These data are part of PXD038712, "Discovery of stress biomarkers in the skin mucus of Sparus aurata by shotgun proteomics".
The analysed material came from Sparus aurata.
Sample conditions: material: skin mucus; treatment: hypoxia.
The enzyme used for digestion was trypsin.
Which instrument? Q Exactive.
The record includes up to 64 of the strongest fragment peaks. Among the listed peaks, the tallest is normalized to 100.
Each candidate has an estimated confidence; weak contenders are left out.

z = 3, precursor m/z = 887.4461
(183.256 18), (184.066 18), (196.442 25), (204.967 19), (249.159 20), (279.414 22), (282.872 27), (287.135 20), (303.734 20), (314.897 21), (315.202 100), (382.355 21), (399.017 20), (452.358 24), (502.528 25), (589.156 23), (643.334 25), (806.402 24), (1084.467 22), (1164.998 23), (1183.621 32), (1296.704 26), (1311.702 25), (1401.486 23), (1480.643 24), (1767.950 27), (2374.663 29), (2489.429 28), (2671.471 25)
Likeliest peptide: YISPFHDIPLIAETEQYNDVPAK - 0.60; alternatively anything else - 0.40
Neutral mass: 2659.316 Da
Assignments:
- 249.16: a2
- 315.20: y3
- 643.33: y6
- 806.40: y7
- 1183.62: b10
- 1296.70: b11